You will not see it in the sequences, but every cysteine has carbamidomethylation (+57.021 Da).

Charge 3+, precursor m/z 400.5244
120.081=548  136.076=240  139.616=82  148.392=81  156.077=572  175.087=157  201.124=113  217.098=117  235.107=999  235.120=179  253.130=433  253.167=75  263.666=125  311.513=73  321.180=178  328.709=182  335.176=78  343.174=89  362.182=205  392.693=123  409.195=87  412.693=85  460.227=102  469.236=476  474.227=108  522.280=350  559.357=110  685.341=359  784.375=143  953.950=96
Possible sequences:
1) DFLRHDYPH (very high, 99%)
Modified residues: none
Chemical formula: C55H74N16O15
Precursor error: -0.5 ppm
Cleavages seen: 7 of 8
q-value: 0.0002
Source protein: Zinc finger protein 254-like (LOC113493017, A0A7E5VE95)
Protein's organism: Trichoplusia ni
Precursor neutral mass: 1198.551 Da
Residues whose order the peaks leave open: R4-H5
Fragment ions:
120.081=548(imm(F))  136.076=240(imm(Y))  139.616=82(?)  148.392=81(?)  156.077=572(y1)  175.087=157(?)  201.124=113(?)  217.098=117(?)  235.107=999(a2)  235.120=179(y2-H2O)  253.130=433(y2)  253.167=75(?)  263.666=125(?)  311.513=73(?)  321.180=178(?)  328.709=182(?)  335.176=78(b5^2)  343.174=89(?)  362.182=205(y8^3)  392.693=123(b6^2)  409.195=87(internal-RHD)  412.693=85(y6^2)  460.227=102(y7-H2O^2)  469.236=476(y7^2)  474.227=108(b7^2)  522.280=350(internal-LRHD)  559.357=110(?)  685.341=359(?)  784.375=143(b6)  953.950=96(?)

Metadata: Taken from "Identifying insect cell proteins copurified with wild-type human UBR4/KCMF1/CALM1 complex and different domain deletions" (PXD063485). The analysed material came from Trichoplusia ni. Recorded for this sample: strain: High Five cells; material: purified recombinant human UBR4/KCMF1/CALM1 complex with copurified insect proteins; extract: HisTrap affinity and size-exclusion purification. Cleaved with Asp-N. Fragmentation was carried out by HCD, with Orbitrap Exploris 480 as the instrument.